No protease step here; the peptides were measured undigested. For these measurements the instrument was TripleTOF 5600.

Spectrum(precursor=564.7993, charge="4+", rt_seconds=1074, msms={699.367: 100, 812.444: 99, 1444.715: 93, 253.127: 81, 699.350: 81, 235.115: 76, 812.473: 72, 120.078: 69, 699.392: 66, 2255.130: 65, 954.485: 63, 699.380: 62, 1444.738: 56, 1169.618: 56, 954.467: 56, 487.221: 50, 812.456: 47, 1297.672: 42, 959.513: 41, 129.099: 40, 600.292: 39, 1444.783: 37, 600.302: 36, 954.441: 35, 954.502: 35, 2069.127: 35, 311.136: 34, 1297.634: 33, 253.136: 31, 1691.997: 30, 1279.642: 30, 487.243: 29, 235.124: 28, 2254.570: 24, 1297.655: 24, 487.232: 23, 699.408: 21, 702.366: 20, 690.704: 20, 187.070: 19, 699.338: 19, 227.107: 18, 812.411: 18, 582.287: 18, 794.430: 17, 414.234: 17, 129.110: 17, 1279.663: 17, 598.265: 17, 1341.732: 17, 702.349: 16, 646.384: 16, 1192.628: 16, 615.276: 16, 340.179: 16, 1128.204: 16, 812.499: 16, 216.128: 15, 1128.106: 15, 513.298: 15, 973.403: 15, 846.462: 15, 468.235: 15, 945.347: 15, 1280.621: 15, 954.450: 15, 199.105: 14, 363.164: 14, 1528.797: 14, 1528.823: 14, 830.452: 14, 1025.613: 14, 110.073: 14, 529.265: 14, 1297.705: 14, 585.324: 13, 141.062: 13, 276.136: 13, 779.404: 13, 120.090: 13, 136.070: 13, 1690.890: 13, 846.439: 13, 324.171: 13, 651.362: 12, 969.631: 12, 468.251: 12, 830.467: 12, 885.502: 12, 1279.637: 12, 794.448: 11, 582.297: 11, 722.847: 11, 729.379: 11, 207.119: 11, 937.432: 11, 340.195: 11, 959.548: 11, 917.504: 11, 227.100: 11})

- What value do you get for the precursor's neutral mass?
  Taking the proton mass 1.00728 off the m/z and then multiplying by 4 gives 2255.168 Da.

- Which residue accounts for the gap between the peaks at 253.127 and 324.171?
  The match is alanine (A): gap 71.044, residue mass 71.037.

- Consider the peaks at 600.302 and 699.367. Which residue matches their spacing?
  Gap 99.065: valine (V), residue mass 99.068.

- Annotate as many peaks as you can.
  y2 at 253.127, y3 at 324.171, y4 at 487.232, y5 at 615.276, y8 at 954.467, y10 at 1169.618, y10++ at 585.324, y11 at 1297.655, y12 at 1444.715, y12++ at 722.847, y13++ at 779.404, y18+++ at 690.704, b2 at 187.070, b5 at 487.221, b6 at 600.302, b7 at 699.367, b8 at 812.456, b9 at 959.513, b14 at 1528.797, b16++ at 885.502, y5-NH3 at 598.265, y8-NH3 at 937.432, y11-H2O at 1279.642, y11-NH3 at 1280.621, b5-H2O++ at 235.115, b6-H2O at 582.287, b8-H2O at 794.448, b15-H2O++ at 812.444, int(FQS) at 363.164, int(DGKI) at 414.234, int(PEIQ) at 468.251, int(PEIQYA) at 702.349, H immonium at 110.073, F immonium at 120.078

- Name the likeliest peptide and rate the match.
  ADDGKIVIFQSKPEIQYAPH - high, 99%

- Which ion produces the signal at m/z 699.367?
  The peak at m/z 699.367 is the ion b7, which here means the first 7 residues (ADDGKIV), charge 1+.

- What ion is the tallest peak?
  m/z 699.367 is labelled b7, which refers to the first 7 residues (ADDGKIV), charge 1+.

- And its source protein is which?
  Transmembrane protein 59 (TMEM59, Q9BXS4), residues 172 to 191.

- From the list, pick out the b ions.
  b2, b5, b6, b7, b8, b9, b14 and b16.